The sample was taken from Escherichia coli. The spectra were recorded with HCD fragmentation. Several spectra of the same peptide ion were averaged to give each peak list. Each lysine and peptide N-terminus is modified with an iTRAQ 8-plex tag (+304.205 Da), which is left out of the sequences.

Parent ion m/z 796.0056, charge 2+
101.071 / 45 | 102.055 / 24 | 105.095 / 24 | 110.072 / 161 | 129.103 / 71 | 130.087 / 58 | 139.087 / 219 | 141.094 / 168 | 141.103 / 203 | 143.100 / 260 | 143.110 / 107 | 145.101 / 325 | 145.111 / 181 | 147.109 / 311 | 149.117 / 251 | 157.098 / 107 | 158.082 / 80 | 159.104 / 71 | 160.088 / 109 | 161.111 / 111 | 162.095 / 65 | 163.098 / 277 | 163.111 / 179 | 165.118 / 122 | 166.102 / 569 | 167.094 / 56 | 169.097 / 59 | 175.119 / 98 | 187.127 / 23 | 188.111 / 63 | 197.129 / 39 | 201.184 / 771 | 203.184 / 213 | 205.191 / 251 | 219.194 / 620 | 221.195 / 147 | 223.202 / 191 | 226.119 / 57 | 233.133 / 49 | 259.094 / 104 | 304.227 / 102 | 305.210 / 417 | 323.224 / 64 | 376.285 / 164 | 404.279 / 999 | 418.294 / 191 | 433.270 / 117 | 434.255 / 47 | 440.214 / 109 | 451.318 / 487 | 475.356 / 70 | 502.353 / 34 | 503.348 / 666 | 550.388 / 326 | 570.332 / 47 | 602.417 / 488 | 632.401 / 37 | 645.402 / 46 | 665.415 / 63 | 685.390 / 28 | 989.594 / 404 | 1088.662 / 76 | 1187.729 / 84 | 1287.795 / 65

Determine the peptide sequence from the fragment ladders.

From precursor m/z 796.0056 and charge 2+, the neutral mass comes to 1589.997 Da.

The y ladder begins at 19.018 (water plus a proton) and is read from the C-terminus:
y1 451.318: +432.300 = K(+304.21)
y2 550.388: +99.070 = V
y3 665.415: +115.027 = D
y(n) 989.594: +324.179 = an open gap
y(n) 1088.662: +99.068 = V
y(n) 1187.729: +99.067 = V
Last y ion to whole peptide (MH+): 403.27 = V with the terminal +304.21

b series | from N-terminus | start H+ (1.007):
b1 404.279: +403.272 = V with the terminal +304.21
b2 503.348: +99.069 = V
b3 602.417: +99.069 = V

So far the sequence reads VVV<gap 324.179>DVK, with masses in place of the unread parts.

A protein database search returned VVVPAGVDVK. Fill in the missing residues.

The gap of 324.179 is PAGV, calculated 324.180.
The whole peptide comes to 1589.997 Da, against 1589.997 measured.

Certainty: 0.99
Peaks accounted for:
mz,ion
451.318,y1
550.388,y2
665.415,y3
989.594,y7
1088.662,y8
1187.729,y9
404.279,b1
503.348,b2
602.417,b3
376.285,a1
475.356,a2
226.119,internal PAG
440.214,internal PAGVD
305.210,tag ion